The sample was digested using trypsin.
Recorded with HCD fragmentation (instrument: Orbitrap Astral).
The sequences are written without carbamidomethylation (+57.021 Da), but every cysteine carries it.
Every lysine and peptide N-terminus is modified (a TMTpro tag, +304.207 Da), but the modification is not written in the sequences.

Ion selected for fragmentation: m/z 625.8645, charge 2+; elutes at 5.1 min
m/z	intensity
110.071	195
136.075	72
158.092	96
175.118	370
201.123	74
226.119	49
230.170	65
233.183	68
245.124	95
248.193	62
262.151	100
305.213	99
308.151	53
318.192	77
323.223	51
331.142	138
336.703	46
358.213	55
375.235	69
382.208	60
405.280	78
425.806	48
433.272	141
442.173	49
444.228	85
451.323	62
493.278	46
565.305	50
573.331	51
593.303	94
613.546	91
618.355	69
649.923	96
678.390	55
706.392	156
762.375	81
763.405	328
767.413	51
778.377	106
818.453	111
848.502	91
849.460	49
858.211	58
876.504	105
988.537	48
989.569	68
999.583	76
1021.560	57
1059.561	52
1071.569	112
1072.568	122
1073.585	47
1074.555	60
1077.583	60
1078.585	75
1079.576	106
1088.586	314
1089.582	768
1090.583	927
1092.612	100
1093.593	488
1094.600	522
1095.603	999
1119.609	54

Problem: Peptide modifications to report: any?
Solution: No, none to report.

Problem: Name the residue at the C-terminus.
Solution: Arginine, symbol R.

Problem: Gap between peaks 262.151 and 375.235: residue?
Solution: Gap of 113.084 observed, consistent with residue mass 113.084 for leucine or isoleucine (L/I).

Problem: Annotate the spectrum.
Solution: 175.118 y1 +R, 262.151 y2 +S, 375.235 y3 +L, 818.453 y7, 433.272 b1 +Q, 593.303 b2 +C, 706.392 b3 +L, 763.405 b4 +G, 876.504 b5 +L, 989.569 b6 +L, 158.092 y1-NH3, 245.124 y2-NH3, 358.213 y3-NH3, 405.280 a1, 565.305 a2, 678.390 a3, 848.502 a5, 331.142 internal CLG, 444.228 internal CLGL, 305.213 tag ion

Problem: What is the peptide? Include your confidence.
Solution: QCLGLLSR
Match confidence: 99%